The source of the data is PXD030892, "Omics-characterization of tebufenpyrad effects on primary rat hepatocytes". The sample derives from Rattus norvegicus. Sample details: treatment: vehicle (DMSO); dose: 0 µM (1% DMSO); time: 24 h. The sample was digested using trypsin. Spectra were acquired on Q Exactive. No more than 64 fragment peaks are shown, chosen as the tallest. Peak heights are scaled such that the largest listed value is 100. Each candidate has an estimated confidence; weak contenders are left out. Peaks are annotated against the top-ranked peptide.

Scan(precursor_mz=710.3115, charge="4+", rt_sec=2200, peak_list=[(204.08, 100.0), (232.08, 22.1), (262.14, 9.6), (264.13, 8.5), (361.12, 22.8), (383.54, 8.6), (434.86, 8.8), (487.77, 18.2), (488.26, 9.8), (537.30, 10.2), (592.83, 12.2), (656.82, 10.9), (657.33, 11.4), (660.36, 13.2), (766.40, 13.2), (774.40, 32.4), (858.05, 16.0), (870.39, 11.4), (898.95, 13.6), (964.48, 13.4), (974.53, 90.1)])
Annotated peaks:
* 262.14 = y_2 +DK
* 660.36 = y_5 +ERL
* 774.40 = y_6 +N
* 974.53 = y_8 +SL
* 487.77 = y_8²⁺
* 537.30 = y_9²⁺ +V
* 766.40 = y_13²⁺
* 898.95 = y_15²⁺ +HQ
* 964.48 = y_16²⁺ +M
* 232.08 = b_2 +C[Carbamidomethyl]A
* 361.12 = b_3 +E
* 592.83 = y_10-NH3²⁺
* 204.08 = a_2
Matches:
  C[Carbamidomethyl]AEENC[Carbamidomethyl]FMHQSQDQVSLNERLDK | highly likely
Monoisotopic mass: 2837.2167 Da
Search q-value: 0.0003
Protein's organism: Rattus norvegicus